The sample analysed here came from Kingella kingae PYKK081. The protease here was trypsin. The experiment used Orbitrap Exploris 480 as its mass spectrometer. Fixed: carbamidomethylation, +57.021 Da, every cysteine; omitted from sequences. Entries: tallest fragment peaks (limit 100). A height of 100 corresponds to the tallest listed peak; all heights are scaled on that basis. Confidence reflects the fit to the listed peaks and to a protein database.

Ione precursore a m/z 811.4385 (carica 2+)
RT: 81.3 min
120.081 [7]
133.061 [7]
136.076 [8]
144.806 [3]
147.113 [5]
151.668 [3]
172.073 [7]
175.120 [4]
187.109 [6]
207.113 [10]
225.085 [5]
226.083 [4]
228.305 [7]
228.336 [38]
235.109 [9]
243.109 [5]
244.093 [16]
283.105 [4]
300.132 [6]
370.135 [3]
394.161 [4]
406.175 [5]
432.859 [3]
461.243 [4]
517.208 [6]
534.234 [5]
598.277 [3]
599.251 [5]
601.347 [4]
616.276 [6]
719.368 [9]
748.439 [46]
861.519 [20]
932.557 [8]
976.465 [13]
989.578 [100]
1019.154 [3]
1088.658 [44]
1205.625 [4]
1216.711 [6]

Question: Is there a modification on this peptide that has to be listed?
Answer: Nope.

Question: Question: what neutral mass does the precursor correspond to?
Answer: First m/z − 1.00728, then × 2: 1620.862 Da.

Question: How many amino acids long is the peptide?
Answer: 15 amino acid residues.

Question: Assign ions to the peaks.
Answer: 175.120: y1; 748.439: y6; 861.519: y7; 932.557: y8; 989.578: y9; 1088.658: y10; 1216.711: y11; 235.109: b2; 406.175: b4; 534.234: b5; 517.208: b5-NH3; 616.276: b6-NH3; 207.113: a2; 172.073: int GN; 243.109: int NQ; 300.132: int GNQ; 461.243: int PYTV; 120.081: imm F; 136.076: imm Y

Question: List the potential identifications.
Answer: SFGNQVGALPYTVIR
Estimated confidence: 99%